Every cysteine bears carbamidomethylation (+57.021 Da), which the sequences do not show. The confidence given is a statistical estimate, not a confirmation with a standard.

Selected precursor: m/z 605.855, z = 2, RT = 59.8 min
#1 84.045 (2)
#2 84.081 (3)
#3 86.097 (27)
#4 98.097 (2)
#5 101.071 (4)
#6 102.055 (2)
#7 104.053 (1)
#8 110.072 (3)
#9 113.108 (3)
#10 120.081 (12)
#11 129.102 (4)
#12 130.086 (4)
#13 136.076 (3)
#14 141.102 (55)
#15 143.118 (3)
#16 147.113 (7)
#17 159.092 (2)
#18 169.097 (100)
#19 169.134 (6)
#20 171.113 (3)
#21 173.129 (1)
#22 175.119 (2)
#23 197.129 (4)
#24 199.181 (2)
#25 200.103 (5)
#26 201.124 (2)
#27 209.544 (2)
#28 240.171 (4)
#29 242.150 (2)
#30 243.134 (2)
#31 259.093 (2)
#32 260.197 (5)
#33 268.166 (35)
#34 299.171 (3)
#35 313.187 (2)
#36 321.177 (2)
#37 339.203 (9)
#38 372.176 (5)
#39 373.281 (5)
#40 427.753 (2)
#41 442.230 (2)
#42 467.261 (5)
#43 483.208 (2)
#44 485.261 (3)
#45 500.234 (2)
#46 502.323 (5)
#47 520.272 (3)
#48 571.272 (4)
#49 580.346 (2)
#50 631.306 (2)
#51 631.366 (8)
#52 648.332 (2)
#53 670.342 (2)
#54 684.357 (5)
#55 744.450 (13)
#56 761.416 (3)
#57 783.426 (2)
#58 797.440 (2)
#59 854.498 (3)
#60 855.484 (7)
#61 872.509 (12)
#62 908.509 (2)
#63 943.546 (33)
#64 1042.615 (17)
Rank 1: (+26)-AAVAQIEELLK (90%)
PTMs: an acetaldehyde adduct on the N-terminus | Matched intensity: 84% | Cleavages seen: 9 of 10 | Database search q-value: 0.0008 | Precursor neutral mass: 1209.695 Da | Order not fixed by the main ion series: A1-A2
Identified fragments: 147.11 y1, 260.20 y2, 373.28 y3, 502.32 y4, 631.37 y5, 744.45 y6, 872.51 y7, 943.55 y8, 1042.62 y9, 169.10 b2, 268.17 b3, 339.20 b4, 467.26 b5, 580.35 b6, 129.10 y1-H2O, 130.09 y1-NH3, 854.50 y7-H2O, 855.48 y7-NH3, 427.75 y7-H2O(2+), 141.10 a2, 240.17 a3, 143.12 int(AV-CO), 171.11 int(AV), 200.10 int(AQ), 242.15 int(QI), 243.13 int(IE), 259.09 int(EE), 299.17 int(VAQ), 313.19 int(AQI), 372.18 int(IEE), 442.23 int(AQIE), 485.26 int(IEEL), 500.23 int(QIEE), 84.05 Imm-E-H2O, 84.08 Imm-K-NH3, 86.10 Imm-L/I, 101.07 Imm-Q, 102.06 Imm-E

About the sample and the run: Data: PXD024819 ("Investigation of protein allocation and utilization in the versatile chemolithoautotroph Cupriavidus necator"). Sample: Cupriavidus necator H16. The sample: strain: H16 (DSM 428); genome: GCA_000009285.2; material: whole cells; setting: chemostat steady state; medium: minimal medium, ammonium limitation (fructose carbon source); dilution rate: 0.25 per hour. Enzyme: trypsin. Spectra from Q Exactive HF, fragmentation method HCD.